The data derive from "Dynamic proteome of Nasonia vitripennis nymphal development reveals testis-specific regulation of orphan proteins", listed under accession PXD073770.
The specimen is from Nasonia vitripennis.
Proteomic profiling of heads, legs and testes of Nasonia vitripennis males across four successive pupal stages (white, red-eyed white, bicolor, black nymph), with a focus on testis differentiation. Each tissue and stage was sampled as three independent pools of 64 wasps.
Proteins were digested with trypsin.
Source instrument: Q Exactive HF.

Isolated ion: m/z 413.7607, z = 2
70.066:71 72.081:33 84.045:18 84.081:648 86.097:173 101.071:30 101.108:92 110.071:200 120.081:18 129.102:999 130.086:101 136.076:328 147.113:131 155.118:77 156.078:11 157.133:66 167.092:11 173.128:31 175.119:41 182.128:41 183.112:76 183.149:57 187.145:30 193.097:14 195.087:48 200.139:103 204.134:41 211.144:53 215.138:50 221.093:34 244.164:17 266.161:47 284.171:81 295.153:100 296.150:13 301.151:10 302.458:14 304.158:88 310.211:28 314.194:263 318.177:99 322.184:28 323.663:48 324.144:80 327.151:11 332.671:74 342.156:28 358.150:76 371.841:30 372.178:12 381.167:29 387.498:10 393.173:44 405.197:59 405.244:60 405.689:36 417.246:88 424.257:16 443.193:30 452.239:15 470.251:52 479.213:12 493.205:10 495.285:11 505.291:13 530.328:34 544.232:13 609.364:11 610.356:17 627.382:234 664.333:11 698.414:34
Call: KAPLVNGK
Probability correct: 0.99
Mods: none; Formula: C37H67N11O10; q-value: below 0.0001; Protein match: Uncharacterized protein (100117990, A0A7M7HCH8); Protein positions: 84-91; Species: Nasonia vitripennis
Interpreted peaks: 70.066 imm P | 72.081 imm V | 84.081 imm K-NH3 | 86.097 imm L/I | 101.108 a1 | 129.102 y1-H2O | 130.086 y1-NH3 | 147.113 y1 | 182.128 b2-H2O | 183.112 b2-NH3 | 200.139 b2 | 204.134 y2 | 301.151 y3-NH3 | 310.211 internal-PLV | 314.194 y6++ | 318.177 y3 | 405.244 parent-NH3++ | 417.246 y4 | 424.257 internal-PLVN | 530.328 y5 | 610.356 y6-NH3 | 627.382 y6 | 698.414 y7